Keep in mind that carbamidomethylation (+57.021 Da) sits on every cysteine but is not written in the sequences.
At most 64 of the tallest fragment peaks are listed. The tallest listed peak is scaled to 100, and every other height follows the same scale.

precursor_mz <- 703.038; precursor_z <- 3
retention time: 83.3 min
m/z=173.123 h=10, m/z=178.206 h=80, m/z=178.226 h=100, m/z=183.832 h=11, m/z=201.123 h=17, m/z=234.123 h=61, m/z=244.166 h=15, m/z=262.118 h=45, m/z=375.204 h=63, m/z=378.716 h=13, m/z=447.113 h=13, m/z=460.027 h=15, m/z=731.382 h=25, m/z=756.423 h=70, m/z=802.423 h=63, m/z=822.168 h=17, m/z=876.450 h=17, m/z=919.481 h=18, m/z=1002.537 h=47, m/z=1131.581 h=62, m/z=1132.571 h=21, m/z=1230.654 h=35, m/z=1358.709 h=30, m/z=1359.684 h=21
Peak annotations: 244.166 [y2 +PK], 731.382 [y5 +MK[+114.0429]N], 802.423 [y6 +A], 1002.537 [y8 +SI], 1131.581 [y9 +E], 1230.654 [y10 +V], 1358.709 [y12 +GA], 262.118 [b2 +NF], 375.204 [b3 +L], 1359.684 [b13-NH3], 234.123 [a2], 201.123 [int(SI)]
Possible sequences: {"NFLVFQGAVESIAMK[+114.0429]NPK": "98%"}
Modified residues: a diglycine remnant of ubiquitin on K15
Chemical formula: C95H151N25O27S
Monoisotopic mass: 2106.0932 Da
Matched intensity: 56%
Cleavages seen: 9 of 17
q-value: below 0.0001
Observed mass: 2106.092 Da
Stretches of unproven order: N1-F2, V4-Q6, G7-A8, S11-I12, M14-N16, P17-K18

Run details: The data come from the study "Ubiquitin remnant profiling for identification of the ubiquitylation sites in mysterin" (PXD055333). The biological source of the sample is Homo sapiens. Enzyme used for proteolysis: trypsin. MS/MS on Orbitrap Fusion Lumos, fragmentation by HCD.